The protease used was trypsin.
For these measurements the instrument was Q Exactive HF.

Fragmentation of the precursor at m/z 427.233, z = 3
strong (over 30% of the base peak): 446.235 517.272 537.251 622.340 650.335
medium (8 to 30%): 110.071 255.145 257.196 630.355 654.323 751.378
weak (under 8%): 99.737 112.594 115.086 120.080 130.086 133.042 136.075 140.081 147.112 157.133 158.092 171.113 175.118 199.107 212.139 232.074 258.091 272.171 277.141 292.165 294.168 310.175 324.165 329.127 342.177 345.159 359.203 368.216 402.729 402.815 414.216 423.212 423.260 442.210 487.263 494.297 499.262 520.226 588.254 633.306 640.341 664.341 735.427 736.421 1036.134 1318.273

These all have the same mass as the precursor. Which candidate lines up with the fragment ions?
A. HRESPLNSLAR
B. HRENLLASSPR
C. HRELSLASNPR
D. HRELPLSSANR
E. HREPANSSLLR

B, peptide HRENLLASSPR. A count of matched b and y ions gives 3 for A, 10 for B, 5 for C, 3 for D and 3 for E.

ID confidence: very high, 99%
Fragment ions: 110.071 is imm(H), 158.092 is y(1)-NH3, 175.118 is y(1), 255.145 is y(2)-NH3, 272.171 is y(2), 277.141 is b(2)-NH3, 294.168 is b(2), 342.177 is y(3)-NH3, 359.203 is y(3), 423.212 is b(3), 446.235 is y(4), 499.262 is y(5)-H2O, 517.272 is y(5), 520.226 is b(4)-NH3, 537.251 is b(4), 622.340 is a(5), 630.355 is y(6), 633.306 is b(5)-NH3, 640.341 is p^2, 650.335 is b(5)
Probable co-eluting peptide: TPC[Carbamidomethyl]ALYK, charge 2, m/z 426.72; its peaks: 147.112 is y(1), 199.107 is b(2), 310.175 is y(2), 423.260 is y(3), 494.297 is y(4), 654.323 is y(5), 751.378 is y(6)